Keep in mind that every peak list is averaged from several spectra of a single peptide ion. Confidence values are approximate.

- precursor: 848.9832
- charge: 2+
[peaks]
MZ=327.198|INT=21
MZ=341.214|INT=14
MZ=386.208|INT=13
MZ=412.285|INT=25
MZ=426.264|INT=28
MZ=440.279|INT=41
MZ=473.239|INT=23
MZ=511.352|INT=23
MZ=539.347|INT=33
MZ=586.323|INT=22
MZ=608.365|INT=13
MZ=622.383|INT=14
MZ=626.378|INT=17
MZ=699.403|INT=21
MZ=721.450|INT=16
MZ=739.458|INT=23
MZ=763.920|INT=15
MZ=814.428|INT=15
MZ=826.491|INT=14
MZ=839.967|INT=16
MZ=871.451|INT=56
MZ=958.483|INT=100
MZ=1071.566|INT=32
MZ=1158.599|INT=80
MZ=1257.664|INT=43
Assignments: 386.208 -> y3 +NPR, 473.239 -> y4 +S, 586.323 -> y5 +L, 699.403 -> y6 +I, 814.428 -> y7 +D, 871.451 -> y8 +G, 958.483 -> y9 +S, 1071.566 -> y10 +L, 1158.599 -> y11 +S, 1257.664 -> y12 +V, 763.920 -> y15++ +IGV, 341.214 -> b4, 440.279 -> b5 +V, 539.347 -> b6 +V, 626.378 -> b7 +S, 739.458 -> b8 +L, 826.491 -> b9 +S, 608.365 -> b7-H2O, 721.450 -> b8-H2O, 412.285 -> a5, 511.352 -> a6, 839.967 -> precursor-H2O++, 327.198 -> int(GIGV)
Proposed sequence: IGIGVVSLSGDILSNPR, probability 0.99
Molecular formula: C74H129N21O24; Matched intensity: 94%

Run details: The sample originates from Zea mays. Fragmentation was done with CID.